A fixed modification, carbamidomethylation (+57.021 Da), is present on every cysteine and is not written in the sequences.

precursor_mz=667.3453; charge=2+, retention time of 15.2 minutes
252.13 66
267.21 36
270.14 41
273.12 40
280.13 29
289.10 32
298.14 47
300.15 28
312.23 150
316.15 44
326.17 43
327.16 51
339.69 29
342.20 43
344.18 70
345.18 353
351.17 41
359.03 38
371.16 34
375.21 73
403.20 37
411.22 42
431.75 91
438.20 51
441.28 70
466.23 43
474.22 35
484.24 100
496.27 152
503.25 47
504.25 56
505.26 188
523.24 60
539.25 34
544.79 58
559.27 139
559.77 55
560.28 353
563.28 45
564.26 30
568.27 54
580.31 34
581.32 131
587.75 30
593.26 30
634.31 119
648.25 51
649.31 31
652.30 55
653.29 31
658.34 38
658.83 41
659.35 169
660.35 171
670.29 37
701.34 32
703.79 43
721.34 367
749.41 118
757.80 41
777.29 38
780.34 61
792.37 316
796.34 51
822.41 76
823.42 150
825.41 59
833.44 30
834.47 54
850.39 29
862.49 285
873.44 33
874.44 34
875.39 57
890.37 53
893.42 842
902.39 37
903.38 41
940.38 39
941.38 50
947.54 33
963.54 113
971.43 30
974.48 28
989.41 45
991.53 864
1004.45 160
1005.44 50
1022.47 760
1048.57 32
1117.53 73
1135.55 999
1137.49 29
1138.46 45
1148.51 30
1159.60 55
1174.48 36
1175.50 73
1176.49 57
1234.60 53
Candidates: {"VVIETASEGSDVK": "99%"}
Elemental formula: C56H96N14O23 | Mass error: -0.9 ppm | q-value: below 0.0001 | Source protein: FHA domain/tetratricopeptide repeat protein (MXAN_2520, Q1D9D4) | Organism: Myxococcus xanthus | Measured neutral mass: 1332.676 Da | Residues the ladder does not order: G9-K13
Annotation: 312.23 is b3 | 342.20 is VIE internal | 344.18 is y3-17 | 438.20 is y9-18^2 | 441.28 is b4 | 505.26 is y5 | 559.27 is y11-18^2 | 559.77 is y11-17^2 | 568.27 is y11^2 | 634.31 is y6 | 658.34 is prec-18^2 | 658.83 is prec-17^2 | 721.34 is y7 | 792.37 is y8 | 893.42 is y9 | 1004.45 is y10-18 | 1005.44 is y10-17 | 1022.47 is y10 | 1117.53 is y11-18 | 1135.55 is y11

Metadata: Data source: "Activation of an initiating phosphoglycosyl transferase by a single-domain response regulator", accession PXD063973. The specimen is from Myxococcus xanthus DK 1622. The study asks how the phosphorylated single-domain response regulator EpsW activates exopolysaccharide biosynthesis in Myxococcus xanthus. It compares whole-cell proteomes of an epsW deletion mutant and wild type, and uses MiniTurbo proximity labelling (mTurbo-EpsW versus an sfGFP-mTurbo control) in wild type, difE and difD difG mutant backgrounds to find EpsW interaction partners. Experimental condition: strain: DK1622 background; material: cells. Peptides were generated by digestion with trypsin. Instrument used: Orbitrap Exploris 480. Fragmentation used: HCD.